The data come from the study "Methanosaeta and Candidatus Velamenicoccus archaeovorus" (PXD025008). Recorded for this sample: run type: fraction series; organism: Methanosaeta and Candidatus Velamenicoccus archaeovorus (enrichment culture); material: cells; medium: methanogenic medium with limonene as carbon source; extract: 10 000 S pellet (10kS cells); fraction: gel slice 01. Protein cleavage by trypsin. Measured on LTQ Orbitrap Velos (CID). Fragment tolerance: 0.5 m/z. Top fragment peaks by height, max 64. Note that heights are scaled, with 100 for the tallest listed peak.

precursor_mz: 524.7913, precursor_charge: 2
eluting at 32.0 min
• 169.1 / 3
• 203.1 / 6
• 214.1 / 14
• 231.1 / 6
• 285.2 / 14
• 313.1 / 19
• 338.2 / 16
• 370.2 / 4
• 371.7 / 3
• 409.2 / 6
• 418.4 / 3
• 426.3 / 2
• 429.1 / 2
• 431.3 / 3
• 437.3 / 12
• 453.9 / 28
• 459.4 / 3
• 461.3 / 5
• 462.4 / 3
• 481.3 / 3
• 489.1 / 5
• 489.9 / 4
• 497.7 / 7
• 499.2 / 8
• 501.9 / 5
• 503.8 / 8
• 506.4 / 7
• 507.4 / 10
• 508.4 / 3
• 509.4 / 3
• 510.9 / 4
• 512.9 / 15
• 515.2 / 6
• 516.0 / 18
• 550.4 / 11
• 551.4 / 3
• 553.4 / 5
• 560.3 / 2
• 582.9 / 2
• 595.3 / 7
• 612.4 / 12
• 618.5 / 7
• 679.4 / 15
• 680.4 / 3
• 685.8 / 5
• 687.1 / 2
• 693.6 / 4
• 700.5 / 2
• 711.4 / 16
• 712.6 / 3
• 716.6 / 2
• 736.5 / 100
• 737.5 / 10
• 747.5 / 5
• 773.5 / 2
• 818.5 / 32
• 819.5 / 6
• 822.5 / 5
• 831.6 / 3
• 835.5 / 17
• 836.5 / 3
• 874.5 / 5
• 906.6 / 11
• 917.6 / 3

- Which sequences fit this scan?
  AAAVGEIVYR
Match confidence: 0.99

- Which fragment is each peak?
  b3 214.1, a4 285.2, b4 313.1, y2 338.2, b5 370.2, y3 437.3, y8²⁺ 453.9, b6-H2O 481.3, b6 499.2, prec-H2O²⁺ 516.0, y4 550.4, y4+i 551.4, b7 612.4, y5 679.4, y5+i 680.4, b8 711.4, b8+i 712.6, y6 736.5, y6+i 737.5, y7-NH3 818.5, y7-NH3+i 819.5, y7 835.5, y7+i 836.5, b9 874.5, y8 906.6

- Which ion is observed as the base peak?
  At m/z 736.5: y6, corresponding to the last 6 residues (GEIVYR), charge 1+.

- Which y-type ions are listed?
  y2, y3, y4, y5, y6, y7 and y8.